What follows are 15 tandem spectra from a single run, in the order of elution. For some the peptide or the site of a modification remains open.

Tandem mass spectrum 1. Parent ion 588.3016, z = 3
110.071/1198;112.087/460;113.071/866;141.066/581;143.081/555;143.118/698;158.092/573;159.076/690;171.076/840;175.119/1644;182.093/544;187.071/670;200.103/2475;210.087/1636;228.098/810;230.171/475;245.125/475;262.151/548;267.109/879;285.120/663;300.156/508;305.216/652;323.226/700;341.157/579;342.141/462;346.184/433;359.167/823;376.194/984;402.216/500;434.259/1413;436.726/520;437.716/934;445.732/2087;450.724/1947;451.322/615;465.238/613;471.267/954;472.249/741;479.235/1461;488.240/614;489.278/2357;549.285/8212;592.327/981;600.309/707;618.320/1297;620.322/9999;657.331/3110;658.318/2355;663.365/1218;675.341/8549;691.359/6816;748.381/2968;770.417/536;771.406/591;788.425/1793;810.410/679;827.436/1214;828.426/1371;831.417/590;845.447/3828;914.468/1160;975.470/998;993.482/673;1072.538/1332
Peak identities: y1 +R 175.119; y2 +S 262.151; y3 +N 376.194; y4 +L 489.278; y5 +E 618.320; y6 +G 675.341; y7 +L 788.425; y8 +G 845.447; y9 +S(-18.01) 914.468; y11 +GT 1072.538; b1 +(+304.21)-E 434.259; b2 +D 549.285; b3 +A 620.322; b4 +A 691.359; b5 +G 748.381; b8 +TS(-18.01)G 975.470; y1-NH3 158.092; y2-NH3 245.125; y3-NH3 359.167; y4-H2O 471.267; y4-NH3 472.249; y5-H2O 600.309; y6-H2O 657.331; y6-NH3 658.318; y7-H2O 770.417; y7-NH3 771.406; y8-H2O 827.436; y8-NH3 828.426; b6-H2O 831.417; a3 592.327; a4 663.365; internal-GT-H2O 141.066; internal-AA 143.081; internal-GT 159.076; internal-TS(-18.01) 171.076; internal-DA 187.071; internal-AAG 200.103; internal-GTS(-18.01)-H2O 210.087; internal-GTS(-18.01) 228.098; internal-GTS(-18.01)G 285.120; internal-LGE 300.156; immonium R-NH3 112.087; cleaved tag 305.216
Potential peptides: {"(+304.21)-EDAAGTS(-18.01)GLGELNSR": "55%", "(+304.21)-EDAAGT(-18.01)SGLGELNSR": "30%"}
These differ only in where the modification sits.
Source protein: G patch domain-containing protein 4 (GPATCH4, Q5T3I0)
Residues: 266-280

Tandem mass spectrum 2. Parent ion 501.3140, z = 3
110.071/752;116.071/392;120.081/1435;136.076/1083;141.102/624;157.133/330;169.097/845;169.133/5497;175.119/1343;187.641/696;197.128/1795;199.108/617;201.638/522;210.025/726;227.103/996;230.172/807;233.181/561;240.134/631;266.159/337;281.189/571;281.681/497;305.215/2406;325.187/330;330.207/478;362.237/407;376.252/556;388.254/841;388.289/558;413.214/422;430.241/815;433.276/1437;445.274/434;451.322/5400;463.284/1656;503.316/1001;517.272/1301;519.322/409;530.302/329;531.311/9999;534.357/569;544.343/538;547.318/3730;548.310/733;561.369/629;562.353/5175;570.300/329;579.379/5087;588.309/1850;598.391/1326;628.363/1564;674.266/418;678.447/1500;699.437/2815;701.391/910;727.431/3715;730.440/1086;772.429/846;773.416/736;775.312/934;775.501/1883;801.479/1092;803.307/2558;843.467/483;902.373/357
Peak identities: y1 +K(+304.21) 451.322; y2 +Q 579.379; y3 +V 678.447; y4 +P 775.501; y4²⁺ 388.254; b2 +(+304.21)-PE 531.311; b3 +P 628.363; b4 +V 727.431; y2-H2O 561.369; y2-NH3 562.353; y2-NH3²⁺ 281.681; a2 503.316; a4 699.437; internal-PV-CO 169.133; internal-PV 197.128; internal-EP-CO 199.108; internal-EP 227.103; internal-PVQ 325.187; cleaved tag 305.215
Potential peptides: {"(+304.21)-PEPVPVQK(+304.21)": "99%"}
Monoisotopic mass: 1500.9161 Da
Source protein: PDZ and LIM domain protein 5 (PDLIM5, Q96HC4)
Residues: 90-97

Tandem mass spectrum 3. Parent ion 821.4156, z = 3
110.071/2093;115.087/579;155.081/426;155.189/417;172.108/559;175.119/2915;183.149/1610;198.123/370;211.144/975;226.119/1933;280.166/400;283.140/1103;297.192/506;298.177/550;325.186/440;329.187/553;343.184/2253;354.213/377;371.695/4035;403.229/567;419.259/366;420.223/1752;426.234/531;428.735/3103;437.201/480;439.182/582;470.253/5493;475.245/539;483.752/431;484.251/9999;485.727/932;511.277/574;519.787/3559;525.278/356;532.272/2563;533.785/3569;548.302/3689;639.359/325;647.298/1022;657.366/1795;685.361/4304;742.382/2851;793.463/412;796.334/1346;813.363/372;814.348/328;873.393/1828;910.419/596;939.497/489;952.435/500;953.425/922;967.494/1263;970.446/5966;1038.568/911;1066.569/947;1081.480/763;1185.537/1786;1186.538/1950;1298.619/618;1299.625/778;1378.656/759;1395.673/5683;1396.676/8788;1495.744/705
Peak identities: y1 +R 175.119; y3 +LD 403.229; y4 +E 532.272; y5 +D 647.298; y7 +PE 873.393; y7²⁺ 437.201; y8 +P 970.446; y8²⁺ 485.727; y10 +SQ 1185.537; y11 +L 1298.619; y12 +P 1395.673; b2 +(+304.21)-GG 419.259; b3 +E 548.302; b4 +H 685.361; b4²⁺ 343.184; b5 +G 742.382; b5²⁺ 371.695; b6²⁺ +P 420.223; b7 +Q 967.494; b7²⁺ 484.251; b8 +V 1066.569; b8²⁺ 533.785; y8-H2O 952.435; y8-NH3 953.425; y9-NH3 1081.480; y12-NH3 1378.656; b7-H2O²⁺ 475.245; b8-NH3²⁺ 525.278; a4 657.366; a7 939.497; a8 1038.568; internal-GP 155.081; internal-PL-CO 183.149; internal-PQ-CO 198.123; internal-PL 211.144; internal-PQ 226.119; internal-PLS-H2O 280.166; internal-GPQ 283.140; internal-PLS 298.177; internal-PQV 325.186; internal-PLSQ 426.234; internal-PPED 439.182; immonium H 110.071; y10 M+1 1186.538; y11 M+1 1299.625; y12 M+1 1396.676
Potential peptides: {"(+304.21)-GGEHGPQVPLSQPPEDELDR as its M+1 isotope": "90%"}
Monoisotopic mass: 2460.2206 Da
Source protein: Thyroid receptor-interacting protein 6 (TRIP6, Q15654)
Residues: 239-258

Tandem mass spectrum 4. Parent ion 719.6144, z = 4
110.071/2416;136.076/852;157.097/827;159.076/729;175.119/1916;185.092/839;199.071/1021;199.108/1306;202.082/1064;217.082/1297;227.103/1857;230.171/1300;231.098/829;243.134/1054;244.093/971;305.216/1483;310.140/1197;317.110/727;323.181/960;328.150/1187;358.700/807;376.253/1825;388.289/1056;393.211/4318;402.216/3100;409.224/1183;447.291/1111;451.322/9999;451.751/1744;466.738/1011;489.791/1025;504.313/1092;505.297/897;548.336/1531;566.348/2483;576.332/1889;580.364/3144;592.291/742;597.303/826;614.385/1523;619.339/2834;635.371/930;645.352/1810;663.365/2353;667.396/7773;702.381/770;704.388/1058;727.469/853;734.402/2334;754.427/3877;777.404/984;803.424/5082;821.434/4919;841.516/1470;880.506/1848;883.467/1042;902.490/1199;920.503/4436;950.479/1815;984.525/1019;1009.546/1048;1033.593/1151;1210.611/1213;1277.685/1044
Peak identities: y1 +K(+304.21) 451.322; y2 +E 580.364; y3 +S 667.396; y4 +S 754.427; y5 +E 883.467; y6 +T 984.525; y8 +PE 1210.611; b1 +(+304.21)-A 376.253; b2 +A 447.291; b3 +G 504.313; b4 +D 619.339; b6 +TT 821.434; b7 +V 920.503; b8 +I 1033.593; y8-NH3²⁺ 597.303; b5-H2O 702.381; b6-H2O 803.424; b7-H2O 902.490; internal-SP-CO 157.097; internal-SP 185.092; internal-DT-H2O 199.071; internal-PE-CO 199.108; internal-NS 202.082; internal-DT 217.082; internal-PE 227.103; internal-ET 231.098; internal-IE 243.134; internal-EN 244.093; internal-PET-H2O 310.140; internal-NSD 317.110; internal-PET 328.150; cleaved tag 305.216
Potential peptides: {"(+304.21)-AAGDTTVIENSDVSPETESSEK(+304.21) as its M+1 isotope": "90%", "(+304.21)-AAGDTTVIEN(+0.98)SDVSPETESSEK(+304.21)": "10%"}
Deamidation and a 13C precursor both add about 1 Da.
Monoisotopic mass: 2873.4275 Da
Source protein: Kinectin (KTN1, Q86UP2)
Residues: 1300-1321

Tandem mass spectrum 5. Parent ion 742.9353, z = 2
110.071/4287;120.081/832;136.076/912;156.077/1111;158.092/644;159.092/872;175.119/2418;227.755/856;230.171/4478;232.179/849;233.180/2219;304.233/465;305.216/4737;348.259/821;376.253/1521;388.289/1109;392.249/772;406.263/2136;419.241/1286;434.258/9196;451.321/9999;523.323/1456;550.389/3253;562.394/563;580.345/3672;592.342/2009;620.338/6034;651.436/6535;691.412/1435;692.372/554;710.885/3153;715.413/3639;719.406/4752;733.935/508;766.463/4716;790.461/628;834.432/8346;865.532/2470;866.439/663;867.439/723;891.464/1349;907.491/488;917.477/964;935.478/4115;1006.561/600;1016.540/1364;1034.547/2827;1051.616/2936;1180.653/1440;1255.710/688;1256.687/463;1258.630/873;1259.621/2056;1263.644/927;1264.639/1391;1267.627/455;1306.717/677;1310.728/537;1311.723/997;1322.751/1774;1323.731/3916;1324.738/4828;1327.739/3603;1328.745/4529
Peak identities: y1 +K(+304.21) 451.321; y2 +V 550.389; y3 +T 651.436; y4 +D 766.463; y5 +V 865.532; y6 +W 1051.616; b1 +(+304.21)-E 434.258; b2 +W 620.338; b3 +V 719.406; b4 +D 834.432; b5 +T 935.478; b6 +V 1034.547; b5-H2O 917.477; b6-H2O 1016.540; a1 406.263; a2 592.342; a3 691.412; a5 907.491; a6 1006.561; precursor-H2O²⁺ 733.935; immonium W 159.092; cleaved tag 305.216
Potential peptides: {"(+304.21)-EWVDTVK(+304.21)": "99%"}
Monoisotopic mass: 1483.8532 Da
Source protein: Small ribosomal subunit protein eS19 (RPS19, P39019)
Residues: 32-38

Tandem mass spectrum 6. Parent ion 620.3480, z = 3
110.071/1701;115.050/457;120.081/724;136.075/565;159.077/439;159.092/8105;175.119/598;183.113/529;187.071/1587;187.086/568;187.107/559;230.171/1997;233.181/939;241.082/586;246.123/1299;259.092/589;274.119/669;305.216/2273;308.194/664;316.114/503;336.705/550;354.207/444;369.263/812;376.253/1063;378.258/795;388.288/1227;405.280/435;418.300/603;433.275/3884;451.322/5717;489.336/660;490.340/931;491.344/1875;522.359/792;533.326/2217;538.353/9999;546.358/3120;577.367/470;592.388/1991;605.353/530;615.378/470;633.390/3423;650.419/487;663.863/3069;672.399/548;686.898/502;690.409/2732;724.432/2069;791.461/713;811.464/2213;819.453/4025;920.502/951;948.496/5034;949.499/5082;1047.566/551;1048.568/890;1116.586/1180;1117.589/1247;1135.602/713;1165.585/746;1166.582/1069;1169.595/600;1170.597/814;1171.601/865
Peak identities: y1 +K(+304.21) 451.322; y2 +S 538.353; y3 +W 724.432; y4 +S 811.464; b1 +(+304.21)-Q 433.275; b2 +L 546.358; b3 +S 633.390; b4 +G 690.409; b5 +E 819.453; b6 +E 948.496; b7 +V 1047.566; y3-NH3²⁺ 354.207; b3-H2O 615.378; b4-H2O 672.399; b8-H2O 1116.586; a1 405.280; a5 791.461; a6 920.502; internal-GE-CO 159.077; internal-GE 187.071; internal-VS 187.107; internal-EE-H2O 241.082; internal-SW-CO 246.123; internal-EE 259.092; internal-SW 274.119; internal-GEE 316.114; immonium W 159.092; cleaved tag 305.216; b6 M+1 949.499; b7 M+1 1048.568; b8-H2O M+1 1117.589
Potential peptides: {"(+304.21)-QLSGEEVSWSK(+304.21) as its M+1 isotope": "99%"}
Monoisotopic mass: 1857.0129 Da
Source protein: E3 ubiquitin-protein ligase HECTD3 (HECTD3, Q5T447)
Residues: 626-636

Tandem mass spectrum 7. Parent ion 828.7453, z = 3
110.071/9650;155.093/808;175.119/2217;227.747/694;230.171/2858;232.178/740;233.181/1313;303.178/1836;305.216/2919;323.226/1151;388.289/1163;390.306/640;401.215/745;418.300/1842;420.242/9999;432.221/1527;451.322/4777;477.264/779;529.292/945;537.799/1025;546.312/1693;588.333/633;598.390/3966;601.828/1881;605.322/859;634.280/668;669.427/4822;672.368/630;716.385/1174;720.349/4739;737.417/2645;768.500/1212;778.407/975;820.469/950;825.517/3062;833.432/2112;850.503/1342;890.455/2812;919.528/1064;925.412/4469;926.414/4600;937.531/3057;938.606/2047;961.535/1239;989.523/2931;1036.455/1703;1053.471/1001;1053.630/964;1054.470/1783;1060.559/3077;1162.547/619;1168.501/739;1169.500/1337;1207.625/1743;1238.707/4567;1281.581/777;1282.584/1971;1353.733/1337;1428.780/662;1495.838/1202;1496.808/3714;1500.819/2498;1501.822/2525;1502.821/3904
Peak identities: y1 +R 175.119; y2 +Q 303.178; y3 +E 432.221; y5 +SD 634.280; y8 +PGH 925.412; y9 +Q 1053.471; y10 +D 1168.501; y11 +L 1281.581; b1 +(+304.21)-I 418.300; b4 +FGD 737.417; b5 +L 850.503; b6 +S 937.531; b7²⁺ +H 537.799; b8²⁺ +Q 601.828; y9-NH3 1036.455; b6-H2O 919.528; a1 390.306; immonium H 110.071; cleaved tag 305.216; y8 M+1 926.414; y9 M+1 1054.470; y10 M+1 1169.500; y11 M+1 1282.584
Potential peptides: {"(+304.21)-IFGDLSHQLDQPGHSDEQR as its M+1 isotope": "90%"}
Monoisotopic mass: 2482.2162 Da
Source protein: Bridging integrator 3 (BIN3, Q9NQY0)
Residues: 215-233

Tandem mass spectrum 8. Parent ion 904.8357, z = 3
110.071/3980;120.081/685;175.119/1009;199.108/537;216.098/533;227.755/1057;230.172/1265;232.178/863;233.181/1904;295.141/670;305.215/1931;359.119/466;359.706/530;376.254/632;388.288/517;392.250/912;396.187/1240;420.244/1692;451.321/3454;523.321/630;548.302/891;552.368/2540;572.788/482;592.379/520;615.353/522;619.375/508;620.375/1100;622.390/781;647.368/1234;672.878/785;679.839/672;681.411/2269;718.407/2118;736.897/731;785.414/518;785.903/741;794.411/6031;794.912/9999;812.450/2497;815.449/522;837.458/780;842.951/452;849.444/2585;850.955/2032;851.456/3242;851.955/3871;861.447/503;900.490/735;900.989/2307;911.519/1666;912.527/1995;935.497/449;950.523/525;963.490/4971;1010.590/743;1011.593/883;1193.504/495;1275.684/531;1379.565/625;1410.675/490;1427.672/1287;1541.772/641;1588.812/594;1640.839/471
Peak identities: y1 +K(+304.21) 451.321; y2 +T 552.368; y3 +E 681.411; y4 +M 812.450; y5 +V 911.519; y6 +V 1010.590; b1 +(+304.21)-S 392.250; b5²⁺ 615.353; b7²⁺ +NE 736.897; b8²⁺ +D 794.411; b9²⁺ +I 850.955; b10²⁺ +V 900.490; b8-H2O²⁺ 785.414; b8-NH3²⁺ 785.903; internal-NED 359.119; immonium F 120.081; cleaved tag 305.215; b8²⁺ M+1 794.912; b9²⁺ M+1 851.456; b9²⁺ M+2 851.955; b10²⁺ M+1 900.989; y5 M+1 912.527; y6 M+1 1011.593
Potential peptides: {"(+304.21)-SK(+304.21)FEENEDIVVMETK(+304.21) as its M+2 isotope": "99%"}
Monoisotopic mass: 2709.4717 Da
Source protein: Inositol 1,4,5-trisphosphate-gated calcium channel ITPR3 (ITPR3, Q14573)
Residues: 954-968

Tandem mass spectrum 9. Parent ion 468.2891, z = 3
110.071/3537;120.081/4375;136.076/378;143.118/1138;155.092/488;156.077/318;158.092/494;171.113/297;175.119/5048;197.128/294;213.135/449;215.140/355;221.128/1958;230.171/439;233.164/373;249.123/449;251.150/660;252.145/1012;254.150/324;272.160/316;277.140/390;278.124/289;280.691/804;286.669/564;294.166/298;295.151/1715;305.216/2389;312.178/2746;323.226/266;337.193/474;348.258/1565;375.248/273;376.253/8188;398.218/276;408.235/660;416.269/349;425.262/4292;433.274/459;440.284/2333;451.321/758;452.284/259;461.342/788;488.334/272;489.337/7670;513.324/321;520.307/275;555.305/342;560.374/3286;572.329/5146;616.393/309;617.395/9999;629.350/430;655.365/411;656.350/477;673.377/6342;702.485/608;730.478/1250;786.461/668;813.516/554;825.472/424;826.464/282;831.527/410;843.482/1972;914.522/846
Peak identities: y1 +R 175.119; y2 +H 312.178; y3 +L 425.262; y3²⁺ 213.135; y4 +F 572.329; y4²⁺ 286.669; y5 +T 673.377; y5²⁺ 337.193; y6 +L 786.461; y7 +G 843.482; y8 +A 914.522; b1 +(+304.21)-A 376.253; b2 +I 489.337; b3 +A 560.374; b4 +G 617.395; b5 +L 730.478; b6 +T 831.527; y1-NH3 158.092; y2-H2O 294.166; y2-NH3 295.151; y3-NH3 408.235; y4-NH3 555.305; y5-H2O 655.365; y5-NH3 656.350; y7-H2O 825.472; y7-NH3 826.464; b6-H2O 813.516; a1 348.258; a2 461.342; a5 702.485; internal-GL-CO 143.118; internal-GL 171.113; internal-LT-H2O 197.128; internal-LT 215.140; internal-TF-CO 221.128; internal-TF 249.123; internal-LH 251.150; internal-GLT-H2O 254.150; internal-GLT 272.160; internal-FLH 398.218; immonium H 110.071; immonium F 120.081; cleaved tag 305.216
Potential peptides: {"(+304.21)-AIAGLTFLHR": "99%"}
Monoisotopic mass: 1401.8417 Da
Source protein: WD repeat-containing protein 36 (WDR36, Q8NI36)
Residues: 279-288

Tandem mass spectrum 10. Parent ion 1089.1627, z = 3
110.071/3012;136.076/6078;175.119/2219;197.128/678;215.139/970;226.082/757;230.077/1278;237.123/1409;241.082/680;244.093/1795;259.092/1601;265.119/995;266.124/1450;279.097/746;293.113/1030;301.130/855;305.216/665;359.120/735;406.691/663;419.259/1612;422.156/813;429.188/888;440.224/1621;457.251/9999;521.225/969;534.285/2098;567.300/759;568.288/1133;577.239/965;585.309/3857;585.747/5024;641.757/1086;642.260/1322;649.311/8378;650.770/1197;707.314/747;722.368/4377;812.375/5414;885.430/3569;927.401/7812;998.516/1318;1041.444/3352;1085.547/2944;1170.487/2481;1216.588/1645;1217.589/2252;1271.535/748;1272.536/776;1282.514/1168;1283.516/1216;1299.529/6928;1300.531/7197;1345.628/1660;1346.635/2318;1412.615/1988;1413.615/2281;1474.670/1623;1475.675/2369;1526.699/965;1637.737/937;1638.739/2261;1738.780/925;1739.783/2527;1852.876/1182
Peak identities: y1 +R 175.119; y4 +PAN 457.251; y5 +Q 585.309; y6 +H 722.368; y7 +Y 885.430; y8 +L 998.516; y9 +S 1085.547; y10 +M 1216.588; y11 +E 1345.628; y12 +E 1474.670; y13 +Y 1637.737; y14 +T 1738.780; b1 +(+304.21)-N 419.259; b2 +D 534.285; b3 +D 649.311; b4 +Y 812.375; b5 +D 927.401; b6 +N 1041.444; b7 +E 1170.487; b8 +E 1299.529; b9 +I 1412.615; y4-NH3 440.224; y5-NH3 568.288; b8-NH3 1282.514; a8 1271.535; internal-LT-H2O 197.128; internal-LT 215.139; internal-NE-H2O 226.082; internal-DN 230.077; internal-TY-CO 237.123; internal-EE-H2O 241.082; internal-NE 244.093; internal-EE 259.092; internal-TY 265.119; internal-HQ 266.124; internal-DY 279.097; internal-YE 293.113; internal-YH 301.130; internal-DNE 359.120; internal-YEE 422.156; internal-YHQ 429.188; immonium H 110.071; immonium Y 136.076; cleaved tag 305.216; y10 M+1 1217.589; a8 M+1 1272.536; b8-NH3 M+1 1283.516; b8 M+1 1300.531; y11 M+1 1346.635; b9 M+1 1413.615; y12 M+1 1475.675; y13 M+1 1638.739; y14 M+1 1739.783
Potential peptides: {"(+304.21)-NDDYDNEEILTYEEMSLYHQPANR as its M+2 isotope": "99%"}
Monoisotopic mass: 3262.4685 Da
Source protein: Protein PALS1 (PALS1, Q8N3R9)
Residues: 455-478

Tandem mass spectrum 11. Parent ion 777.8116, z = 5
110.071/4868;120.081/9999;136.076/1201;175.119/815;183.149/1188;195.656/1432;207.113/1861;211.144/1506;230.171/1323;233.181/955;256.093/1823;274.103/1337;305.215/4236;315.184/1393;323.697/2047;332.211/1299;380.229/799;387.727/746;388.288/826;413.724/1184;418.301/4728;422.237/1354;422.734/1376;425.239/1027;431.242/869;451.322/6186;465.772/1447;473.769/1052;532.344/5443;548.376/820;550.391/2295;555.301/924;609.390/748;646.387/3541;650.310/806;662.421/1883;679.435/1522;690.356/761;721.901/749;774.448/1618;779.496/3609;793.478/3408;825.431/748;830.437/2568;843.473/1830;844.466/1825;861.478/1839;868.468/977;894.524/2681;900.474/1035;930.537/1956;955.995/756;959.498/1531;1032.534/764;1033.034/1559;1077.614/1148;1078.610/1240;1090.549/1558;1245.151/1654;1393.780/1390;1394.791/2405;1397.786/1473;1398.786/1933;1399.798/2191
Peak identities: y1 +K(+304.21) 451.322; y2 +V 550.391; y3 +E 679.435; y4 +N 793.478; y5 +H 930.537; y5²⁺ 465.772; y6 +F 1077.614; y9²⁺ +HN(+0.98)I 721.901; y12²⁺ +VEE 900.474; y14²⁺ +HQ 1033.034; y15²⁺ +D 1090.549; y18²⁺ +PLV 1245.151; y18³⁺ 830.437; b1 +(+304.21)-L 418.301; b2 +N 532.344; b3 +N 646.387; b4 +Q 774.448; b5 +S 861.478; y13-NH3²⁺ 955.995; b5-H2O 843.473; internal-LP-CO 183.149; internal-LP 211.144; internal-GTD-H2O 256.093; internal-GTD 274.103; internal-PLVD 425.239; immonium H 110.071; immonium F 120.081; cleaved tag 305.215; y6 M+1 1078.610
Potential peptides: {"(+304.21)-LNNQSFGTDLPLVDHQVEEHN(+0.98)IFHNEVK(+304.21) as its M+2 isotope": "65%", "(+304.21)-LNNQSFGTDLPLVDHQVEEHNIFHNEVK(+304.21) as its M+3 isotope": "25%"}
Deamidation and a 13C precursor both add about 1 Da.
Source protein: Periplakin (PPL, O60437)
Residues: 149-176

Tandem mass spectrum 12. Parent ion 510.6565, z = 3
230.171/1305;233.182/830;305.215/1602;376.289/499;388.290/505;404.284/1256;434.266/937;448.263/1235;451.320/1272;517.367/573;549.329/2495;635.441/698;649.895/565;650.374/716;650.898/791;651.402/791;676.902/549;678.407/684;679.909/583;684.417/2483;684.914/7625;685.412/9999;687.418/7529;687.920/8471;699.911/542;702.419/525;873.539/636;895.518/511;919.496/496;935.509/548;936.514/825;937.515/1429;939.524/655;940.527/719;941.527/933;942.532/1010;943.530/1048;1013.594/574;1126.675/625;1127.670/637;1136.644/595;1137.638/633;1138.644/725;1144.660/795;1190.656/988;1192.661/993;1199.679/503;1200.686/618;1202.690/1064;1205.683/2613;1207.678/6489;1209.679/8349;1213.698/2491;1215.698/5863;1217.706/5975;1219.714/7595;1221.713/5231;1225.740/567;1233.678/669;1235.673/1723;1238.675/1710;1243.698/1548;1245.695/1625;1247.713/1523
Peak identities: y1 +K(+304.21) 451.320; y3 +AL 635.441; y6 +NLE(+21.98) 1013.594; y7 +L 1126.675; b1 +(+304.21)-V 404.284; b2 +L 517.367; b5 +NLE(+21.98) 895.518; a1 376.289; cleaved tag 305.215; y7 M+1 1127.670
Potential peptides: {"(+304.21)-VLNLEALK(+304.21) plus a sodium ion in place of a proton (+21.982 Da), site not determined": "25%"}

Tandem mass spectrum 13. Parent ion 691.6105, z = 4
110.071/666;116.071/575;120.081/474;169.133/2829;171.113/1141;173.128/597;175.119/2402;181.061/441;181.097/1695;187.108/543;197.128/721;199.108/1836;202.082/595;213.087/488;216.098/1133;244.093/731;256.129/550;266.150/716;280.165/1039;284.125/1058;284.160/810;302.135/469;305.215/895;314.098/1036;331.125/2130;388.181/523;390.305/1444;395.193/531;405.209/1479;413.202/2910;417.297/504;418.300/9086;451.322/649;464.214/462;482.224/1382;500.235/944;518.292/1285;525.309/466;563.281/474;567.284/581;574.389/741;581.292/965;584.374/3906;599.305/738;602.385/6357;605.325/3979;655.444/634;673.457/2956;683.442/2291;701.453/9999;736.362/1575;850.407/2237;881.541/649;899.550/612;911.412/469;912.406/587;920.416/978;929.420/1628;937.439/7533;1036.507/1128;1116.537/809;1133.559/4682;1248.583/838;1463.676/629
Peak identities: y1 +R 175.119; y3 +TE 405.209; y4 +I 518.292; y5 +S 605.325; y6 +M 736.362; y7 +N 850.407; y8 +S 937.439; y9 +V 1036.507; y10 +P 1133.559; y10²⁺ 567.284; y11 +D 1248.583; y13 +SQ 1463.676; b1 +(+304.21)-L 418.300; b3 +PS 602.385; b4 +V 701.453; b6 +PT 899.550; y3-NH3 388.181; y8-NH3 920.416; y10-NH3 1116.537; b3-H2O 584.374; b4-H2O 683.442; b6-H2O 881.541; a1 390.305; a3 574.389; a4 673.457; internal-VP-CO 169.133; internal-PT-CO 171.113; internal-PT-H2O 181.097; internal-SV 187.108; internal-VP 197.128; internal-PT 199.108; internal-SN 202.082; internal-DP 213.087; internal-SQ 216.098; internal-QD 244.093; internal-PSV-H2O 266.150; internal-VDS-H2O 284.125; internal-PSV 284.160; internal-VDS 302.135; internal-SQD 331.125; internal-PTVD 413.202; internal-PTVDS 500.235; internal-PTVDSV 599.305; cleaved tag 305.215
Potential peptides: {"(+304.21)-LPSVPTVDSVSQDPVSNMSITER as its M+1 isotope": "98%"}
Monoisotopic mass: 2761.4129 Da
Source protein: Lipopolysaccharide-responsive and beige-like anchor protein (LRBA, P50851)
Residues: 1777-1799

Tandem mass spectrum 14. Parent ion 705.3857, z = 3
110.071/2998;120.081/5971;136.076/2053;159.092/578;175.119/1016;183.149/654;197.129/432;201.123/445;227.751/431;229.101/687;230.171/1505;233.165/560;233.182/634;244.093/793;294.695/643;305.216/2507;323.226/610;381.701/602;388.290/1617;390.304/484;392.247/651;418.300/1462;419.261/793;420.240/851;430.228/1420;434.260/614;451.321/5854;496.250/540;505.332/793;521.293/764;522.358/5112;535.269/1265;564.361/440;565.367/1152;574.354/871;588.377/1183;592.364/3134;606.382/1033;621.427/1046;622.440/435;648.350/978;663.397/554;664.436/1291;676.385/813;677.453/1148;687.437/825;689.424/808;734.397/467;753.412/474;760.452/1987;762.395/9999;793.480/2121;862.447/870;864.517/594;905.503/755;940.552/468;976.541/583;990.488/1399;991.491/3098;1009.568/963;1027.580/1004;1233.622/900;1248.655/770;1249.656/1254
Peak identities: y1 +K(+304.21) 451.321; y2 +A 522.358; y3 +V 621.427; y5 +DQ 864.517; b1 +(+304.21)-N(+0.98) 420.240; b2 +D 535.269; b3 +L 648.350; b4 +N 762.395; b6 +PM 990.488; y2-NH3 505.332; b8-NH3 1233.622; a1 392.247; a4 734.397; immonium F 120.081; cleaved tag 305.216
Potential peptides: {"(+304.21)-N(+0.98)DLNPMFLDQVAK(+304.21)": "98%"}
Monoisotopic mass: 2113.1375 Da
Source protein: Phospholipase A-2-activating protein (PLAA, Q9Y263)
Residues: 437-449

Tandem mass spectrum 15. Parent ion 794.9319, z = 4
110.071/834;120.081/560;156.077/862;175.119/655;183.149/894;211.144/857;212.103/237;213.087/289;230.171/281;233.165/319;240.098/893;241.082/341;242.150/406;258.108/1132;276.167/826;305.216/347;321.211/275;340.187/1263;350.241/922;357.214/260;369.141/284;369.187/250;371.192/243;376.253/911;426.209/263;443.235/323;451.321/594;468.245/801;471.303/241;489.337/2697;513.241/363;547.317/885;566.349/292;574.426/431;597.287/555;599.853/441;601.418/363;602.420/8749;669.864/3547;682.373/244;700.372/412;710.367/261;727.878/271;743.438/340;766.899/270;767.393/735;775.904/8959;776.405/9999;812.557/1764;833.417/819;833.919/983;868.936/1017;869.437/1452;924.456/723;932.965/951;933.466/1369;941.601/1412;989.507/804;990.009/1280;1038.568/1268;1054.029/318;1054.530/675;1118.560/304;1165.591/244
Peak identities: y1 +R 175.119; y5 443.235; y8 +GSL 700.372; y11 +PLQ 1038.568; y14²⁺ +SGR 669.864; y16²⁺ +PD 775.904; y17²⁺ +D 833.417; y18²⁺ +A 868.936; y19²⁺ +Q 932.965; y20²⁺ +L 989.507; y21²⁺ +E 1054.029; b1 +(+304.21)-A 376.253; b2 +L 489.337; b3 +L 602.420; b5 +PL 812.557; b6 +E 941.601; y4-NH3 369.187; y5-NH3 426.209; y16-H2O²⁺ 766.899; y16-NH3²⁺ 767.393; y19-NH3²⁺ 924.456; a3 574.426; internal-LP-CO 183.149; internal-LP 211.144; internal-GPG 212.103; internal-DP 213.087; internal-EQ-H2O 240.098; internal-LQ 242.150; internal-EQ 258.108; internal-PLE 340.187; internal-LEQ 371.192; internal-PLEQ 468.245; internal-PDSGR 513.241; internal-PLEQE 597.287; internal-PLEQEL 710.367; cleaved tag 305.216; y16²⁺ M+1 776.405; y17²⁺ M+1 833.919; y18²⁺ M+1 869.437; y19²⁺ M+1 933.466; y20²⁺ M+1 990.009; y21²⁺ M+1 1054.530
Potential peptides: {"(+304.21)-ALLPLEQELQADPDSGRPLQGSLGPGGR as its M+1 isotope": "98%"}
Monoisotopic mass: 3174.6958 Da
Source protein: Peroxisome biogenesis factor 10 (PEX10, O60683)
Residues: 109-136

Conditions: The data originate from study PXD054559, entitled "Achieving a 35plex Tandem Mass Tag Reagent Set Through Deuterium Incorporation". The sample was obtained from Homo sapiens. The study extends TMTpro isobaric tagging to a 35-plex set by adding deuterium-containing reporter variants, normalising non-deuterated and deuterated channels as separate sub-plexes joined by a bridge channel. The approach was applied to compare protein expression between human cell lines and to a cysteine chemoproteomics experiment for compounds binding Pin1 cysteine-113. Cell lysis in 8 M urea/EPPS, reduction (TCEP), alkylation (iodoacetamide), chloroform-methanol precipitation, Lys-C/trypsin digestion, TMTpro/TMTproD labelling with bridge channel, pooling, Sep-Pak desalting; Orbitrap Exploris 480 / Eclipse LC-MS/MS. Conditions of this sample: material: cells. The sample was digested using trypsin. Fragmented using HCD.